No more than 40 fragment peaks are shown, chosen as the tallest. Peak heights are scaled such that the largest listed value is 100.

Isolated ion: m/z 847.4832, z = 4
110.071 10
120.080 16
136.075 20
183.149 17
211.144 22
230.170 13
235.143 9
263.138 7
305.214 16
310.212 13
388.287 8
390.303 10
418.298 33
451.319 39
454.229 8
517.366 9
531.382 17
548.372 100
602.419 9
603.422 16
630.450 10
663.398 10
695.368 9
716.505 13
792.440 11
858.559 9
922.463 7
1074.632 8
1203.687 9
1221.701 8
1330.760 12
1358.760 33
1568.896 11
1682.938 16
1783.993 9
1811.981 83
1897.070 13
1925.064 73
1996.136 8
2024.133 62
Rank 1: [+304.2071]-IVLLDESFHPLNELVPLVYVEDPK[+304.2071]
Match probability: 0.99
Modified residues: a TMTpro tag on the N-terminus and a TMTpro tag on K24
Chemical formula: C147[13C]14H254N30[15N]4O44
Monoisotopic mass: 3385.9034 Da
Mass error: +0.1 ppm
Explained intensity: 89%
Backbone bonds with an ion: 16 of 23
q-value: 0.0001
Protein match: Alpha-2-macroglobulin (A2M, Q7SIH1)
Location: 148-171
Measured neutral mass: 3385.904 Da
Stretches of unproven order: L4-D5, E6-S7, P10-L11, P16-V20
Fragment ions:
- y_1, 451.319
- y_2, 548.372
- y_3, 663.398
- y_4, 792.440
- b_1, 418.298
- b_2, 517.366
- b_3, 630.450
- b_5, 858.559
- b_7, 1074.632
- b_8, 1221.701
- b_9, 1358.760
- b_11, 1568.896
- b_12, 1682.938
- b_13, 1811.981
- b_14, 1925.064
- b_15, 2024.133
- b_8-H2O, 1203.687
- a_1, 390.303
- a_9, 1330.760
- a_13, 1783.993
- a_14, 1897.070
- a_15, 1996.136
- internal-PL-CO, 183.149
- internal-PL, 211.144
- internal-VY-CO, 235.143
- internal-VY, 263.138
- internal-LVP, 310.212
- internal-PLNE, 454.229
- immonium H, 110.071
- immonium F, 120.080
- immonium Y, 136.075
- intact tag, 305.214

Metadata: Taxonomy: Mus musculus. Sample conditions: material: chondrocytes; extract: total protein (unenriched); fraction: 12. Protease used: trypsin. MS used: Orbitrap Fusion Lumos.